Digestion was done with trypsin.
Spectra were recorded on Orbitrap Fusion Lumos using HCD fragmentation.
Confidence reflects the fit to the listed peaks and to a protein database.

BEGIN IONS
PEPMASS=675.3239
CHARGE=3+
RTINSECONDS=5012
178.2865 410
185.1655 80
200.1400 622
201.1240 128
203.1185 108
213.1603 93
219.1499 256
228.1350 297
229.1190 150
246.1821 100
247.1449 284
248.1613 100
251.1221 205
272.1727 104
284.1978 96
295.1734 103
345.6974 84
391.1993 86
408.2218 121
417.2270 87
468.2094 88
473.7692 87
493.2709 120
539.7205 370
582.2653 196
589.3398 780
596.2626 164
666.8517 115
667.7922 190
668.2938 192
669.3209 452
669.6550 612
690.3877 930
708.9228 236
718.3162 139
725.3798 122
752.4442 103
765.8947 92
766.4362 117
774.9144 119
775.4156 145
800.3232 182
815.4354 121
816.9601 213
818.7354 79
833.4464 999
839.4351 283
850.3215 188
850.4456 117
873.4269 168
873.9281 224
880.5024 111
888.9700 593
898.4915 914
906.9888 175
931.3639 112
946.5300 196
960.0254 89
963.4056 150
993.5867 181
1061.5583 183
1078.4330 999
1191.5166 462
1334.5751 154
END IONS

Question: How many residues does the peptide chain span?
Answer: Peptide length = 17 residues.

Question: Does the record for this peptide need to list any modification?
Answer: Yes. Modification entry: methylation on E11.

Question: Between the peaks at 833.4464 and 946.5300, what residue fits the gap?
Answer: The peaks are 113.0836 apart, matching leucine or isoleucine (L/I) with residue mass 113.0841.

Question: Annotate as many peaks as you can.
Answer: {"248.1613": "y2", "589.3398": "y5", "295.1734": "y5^2", "690.3877": "y6", "345.6974": "y6^2", "833.4464": "y7", "417.2270": "y7^2", "946.5300": "y8", "473.7692": "y8^2", "1061.5583": "y9", "873.4269": "y15^2", "850.3215": "b7", "963.4056": "b8", "1078.4330": "b9", "539.7205": "b9^2", "1191.5166": "b10", "596.2626": "b10^2", "1334.5751": "b11", "667.7922": "b11^2", "718.3162": "b12^2", "815.4354": "y7-18", "408.2218": "y7-18^2", "251.1221": "a2", "669.3209": "parent-18^3", "669.6550": "parent-17^3", "201.1240": "int. LD-28", "229.1190": "int. LD", "668.2938": "b11^2 iso1", "873.9281": "y15^2 iso1"}

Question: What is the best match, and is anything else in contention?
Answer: {"FMDDHGFLDIE(+14.02)TPMLTK": 0.90}

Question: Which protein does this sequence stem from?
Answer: Aspartate--tRNA ligase (aspS, Q8XCI7), residues 151 to 167.

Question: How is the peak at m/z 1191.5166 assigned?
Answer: Assignment for m/z 1191.5166: b10, i.e. the first 10 residues (FMDDHGFLDI), charge 1+.

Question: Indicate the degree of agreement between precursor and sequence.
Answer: The mass error is +3.3 ppm, as the calculated m/z is 675.3216.